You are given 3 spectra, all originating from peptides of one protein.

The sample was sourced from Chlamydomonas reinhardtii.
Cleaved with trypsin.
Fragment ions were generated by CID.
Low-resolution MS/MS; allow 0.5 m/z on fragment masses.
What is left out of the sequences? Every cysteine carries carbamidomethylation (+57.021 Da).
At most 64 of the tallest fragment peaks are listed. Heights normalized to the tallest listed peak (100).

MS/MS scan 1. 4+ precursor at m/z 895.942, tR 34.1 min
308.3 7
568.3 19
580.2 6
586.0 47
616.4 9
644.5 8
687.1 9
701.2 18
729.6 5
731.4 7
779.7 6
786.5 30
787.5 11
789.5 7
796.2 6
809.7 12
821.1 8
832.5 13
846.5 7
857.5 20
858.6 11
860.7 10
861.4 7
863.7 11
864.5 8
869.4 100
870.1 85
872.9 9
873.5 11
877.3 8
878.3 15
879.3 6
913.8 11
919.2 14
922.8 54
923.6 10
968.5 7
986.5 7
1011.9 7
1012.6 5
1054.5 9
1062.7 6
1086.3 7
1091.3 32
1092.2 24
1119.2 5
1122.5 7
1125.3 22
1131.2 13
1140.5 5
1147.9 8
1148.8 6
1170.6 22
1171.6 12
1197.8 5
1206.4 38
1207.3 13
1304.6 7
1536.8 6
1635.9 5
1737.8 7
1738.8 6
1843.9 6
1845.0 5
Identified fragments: 616.4 y5+, 731.4 y6+ +D, 846.5 y7+ +D, 1170.6 y10+ +PNL, 586.0 y10++, 821.1 y14++, 1737.8 y15+ +P, 869.4 y15++, 580.2 y15+++, 919.2 y16++ +V, 1011.9 y17++ +W, 1062.7 y18++ +T, 1091.3 y19++ +G, 1147.9 y20++ +I, 1054.5 y27+++, 1125.3 y29+++ +VL, 308.3 b3+ +AHV, 644.5 b11++, 701.2 b12++ +I, 729.6 b13++ +G, 872.9 b15++ +TW, 1843.9 b16+ +V, 922.8 b16++, 1206.4 b21++, 860.7 y15-H2O++, 913.8 b16-H2O++, 1171.6 y10+ 13C, 1738.8 y15+ 13C, 1845.0 b16+ 13C
Candidate: AHVLTQQDKEHIGTWVPPEEDPNLDDKGQQR
Match probability: 99%
Runners-up: -

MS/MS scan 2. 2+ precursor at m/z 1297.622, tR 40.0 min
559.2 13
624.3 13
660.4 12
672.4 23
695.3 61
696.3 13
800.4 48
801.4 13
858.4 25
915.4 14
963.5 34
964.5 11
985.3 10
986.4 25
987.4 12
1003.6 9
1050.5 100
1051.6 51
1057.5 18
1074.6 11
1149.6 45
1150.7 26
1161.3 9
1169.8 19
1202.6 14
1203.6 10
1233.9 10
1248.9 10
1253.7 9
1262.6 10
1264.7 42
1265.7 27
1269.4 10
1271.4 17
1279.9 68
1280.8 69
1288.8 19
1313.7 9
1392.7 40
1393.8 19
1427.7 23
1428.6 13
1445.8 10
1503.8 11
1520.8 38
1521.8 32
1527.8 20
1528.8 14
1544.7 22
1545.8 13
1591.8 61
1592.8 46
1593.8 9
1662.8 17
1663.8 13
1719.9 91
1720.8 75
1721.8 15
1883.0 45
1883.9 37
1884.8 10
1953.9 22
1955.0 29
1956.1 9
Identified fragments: 559.2 y4+, 672.4 y5+ +L, 800.4 y6+ +Q, 963.5 y7+ +Y, 1050.5 y8+ +S, 1149.6 y9+ +V, 1264.7 y10+ +D, 1392.7 y11+ +Q, 1520.8 y12+ +Q, 1591.8 y13+ +A, 1662.8 y14+ +A, 1719.9 y15+ +G, 1883.0 y16+ +Y, 1953.9 y17+ +A, 1169.8 y20++ +QQQ, 1233.9 y21++ +Q, 1003.6 b9+, 1074.6 b10+ +A, 1202.6 b11+ +Q, 1445.8 b13+ +QD, 1544.7 b14+ +V, 1503.8 y12-NH3+, 624.3 b5-NH3+, 695.3 b6-NH3+, 858.4 b7-NH3+, 915.4 b8-NH3+, 986.4 b9-NH3+, 1057.5 b10-NH3+, 1313.7 b12-NH3+, 1527.8 b14-NH3+, 1288.8 precursor-H2O++, 696.3 b6-NH3+ 13C, 801.4 y6+ 13C, 964.5 y7+ 13C, 987.4 b9-NH3+ 13C, 1051.6 y8+ 13C, 1150.7 y9+ 13C, 1203.6 b11+ 13C, 1265.7 y10+ 13C, 1393.8 y11+ 13C, 1521.8 y12+ 13C, 1528.8 b14-NH3+ 13C, 1545.8 b14+ 13C, 1592.8 y13+ 13C, 1663.8 y14+ 13C, 1720.8 y15+ 13C, 1883.9 y16+ 13C, 1955.0 y17+ 13C
Candidate: QQQQQAYGAAQQDVSYQLQQQR
Match probability: 99%
Runners-up: -

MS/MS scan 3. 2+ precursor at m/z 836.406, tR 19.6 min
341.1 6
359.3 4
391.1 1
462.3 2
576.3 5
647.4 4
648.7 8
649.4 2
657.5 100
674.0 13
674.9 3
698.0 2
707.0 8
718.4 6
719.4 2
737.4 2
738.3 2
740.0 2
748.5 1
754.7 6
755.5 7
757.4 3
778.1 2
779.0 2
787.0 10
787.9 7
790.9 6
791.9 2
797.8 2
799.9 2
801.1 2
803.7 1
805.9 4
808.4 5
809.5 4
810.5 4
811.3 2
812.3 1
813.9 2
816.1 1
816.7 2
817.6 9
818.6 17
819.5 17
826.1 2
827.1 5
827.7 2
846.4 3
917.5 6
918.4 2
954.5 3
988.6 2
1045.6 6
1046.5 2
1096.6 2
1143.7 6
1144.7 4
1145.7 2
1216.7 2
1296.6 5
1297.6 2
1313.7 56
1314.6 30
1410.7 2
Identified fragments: 462.3 y4+, 576.3 y5+ +N, 647.4 y6+ +A, 718.4 y7+ +A, 846.4 y8+ +Q, 917.5 y9+ +A, 1045.6 y11+ +GA, 1216.7 y13+ +GN, 1313.7 y14+ +P, 657.5 y14++, 707.0 y15++ +V, 757.4 y16++ +T, 801.1 y17++ +S, 359.3 b4+, 755.5 b9+, 954.5 b11+ +AQ, 1096.6 b13+ +AA, 1410.7 b16+ +NAE, 1296.6 y14-NH3+, 341.1 b4-H2O+, 737.4 b9-H2O+, 808.4 b10-H2O+, 719.4 y7+ 13C, 918.4 y9+ 13C, 1046.5 y11+ 13C, 1297.6 y14-NH3+ 13C, 1314.6 y14+ 13C
Candidate: ASTVPGNGAAQAANAESR
Match probability: 99%
Runners-up: -

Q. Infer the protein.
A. SH2 domain-containing protein (CHLRE_12g489150v5, A0A2K3D274).

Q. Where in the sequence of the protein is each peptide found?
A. AHVLTQQDKEHIGTWVPPEEDPNLDDKGQQR (121-151), ASTVPGNGAAQAANAESR (360-377), QQQQQAYGAAQQDVSYQLQQQR (583-604).

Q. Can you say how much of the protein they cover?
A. Sequence coverage is 8% (71 of 919 residues).